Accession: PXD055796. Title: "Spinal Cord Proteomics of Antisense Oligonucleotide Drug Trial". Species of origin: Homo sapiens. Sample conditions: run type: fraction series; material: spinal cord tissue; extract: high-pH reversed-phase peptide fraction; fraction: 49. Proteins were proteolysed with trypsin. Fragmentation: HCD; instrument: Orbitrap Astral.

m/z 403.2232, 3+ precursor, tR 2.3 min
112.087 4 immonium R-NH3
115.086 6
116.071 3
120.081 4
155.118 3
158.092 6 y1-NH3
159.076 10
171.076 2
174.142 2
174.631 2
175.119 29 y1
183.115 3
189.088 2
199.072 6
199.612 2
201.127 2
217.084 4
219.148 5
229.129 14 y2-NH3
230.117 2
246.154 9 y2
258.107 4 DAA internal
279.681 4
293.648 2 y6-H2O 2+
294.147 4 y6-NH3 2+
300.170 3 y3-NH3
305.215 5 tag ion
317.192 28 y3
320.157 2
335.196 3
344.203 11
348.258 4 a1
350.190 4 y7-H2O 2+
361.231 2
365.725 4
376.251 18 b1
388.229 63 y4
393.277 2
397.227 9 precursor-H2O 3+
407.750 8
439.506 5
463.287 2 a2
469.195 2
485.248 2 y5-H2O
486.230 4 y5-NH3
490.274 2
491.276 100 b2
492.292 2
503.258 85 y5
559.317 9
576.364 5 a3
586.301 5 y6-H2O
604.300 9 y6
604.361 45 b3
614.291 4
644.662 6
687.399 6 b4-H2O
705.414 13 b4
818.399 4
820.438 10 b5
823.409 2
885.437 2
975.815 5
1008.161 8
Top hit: (tmtpro)-ADLTDAAAR (confidence 99%)
Modified residues: a TMTpro tag on the N-terminus
Intensity explained: 77%
Bonds covered: 8 of 8
Protein match: Glial fibrillary acidic protein (GFAP, P14136)
Protein positions: 262-270
Neutral mass: 1206.648 Da